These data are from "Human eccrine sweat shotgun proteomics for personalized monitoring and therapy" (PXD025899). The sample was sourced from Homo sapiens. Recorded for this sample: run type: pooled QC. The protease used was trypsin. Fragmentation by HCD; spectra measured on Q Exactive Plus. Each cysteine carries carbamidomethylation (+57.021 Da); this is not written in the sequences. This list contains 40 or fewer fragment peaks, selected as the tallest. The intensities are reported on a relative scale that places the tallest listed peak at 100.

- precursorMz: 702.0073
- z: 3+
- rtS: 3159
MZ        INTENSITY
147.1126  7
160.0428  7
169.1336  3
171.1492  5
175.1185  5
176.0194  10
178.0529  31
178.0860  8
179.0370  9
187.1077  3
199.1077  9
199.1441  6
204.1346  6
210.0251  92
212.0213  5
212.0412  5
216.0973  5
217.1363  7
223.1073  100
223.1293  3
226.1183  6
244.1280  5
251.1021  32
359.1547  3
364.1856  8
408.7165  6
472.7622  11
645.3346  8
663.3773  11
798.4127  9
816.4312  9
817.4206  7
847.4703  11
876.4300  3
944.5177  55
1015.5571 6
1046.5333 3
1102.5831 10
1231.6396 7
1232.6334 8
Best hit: SYLMTNYESAPPSPQYKK [99%]
Theoretical neutral mass: 2102.9983 Da; Bond coverage: 9 of 17; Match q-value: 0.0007; From protein: Gamma-glutamylcyclotransferase (GGCT, O75223); Location: 124-141; Measured neutral mass: 2103.000 Da; Order not fixed by the main ion series: S1-Y2, M4-Y7, P12-S13, P14-K17
Ions assigned:
147.1126  y1
216.0973  int(TN)
223.1073  a2
226.1183  int(PQ)
251.1021  b2
364.1856  b3
472.7622  y8 2+
663.3773  y5
847.4703  y7
944.5177  y8
1015.5571  y9
1102.5831  y10
1231.6396  y11
1232.6334  y11 13C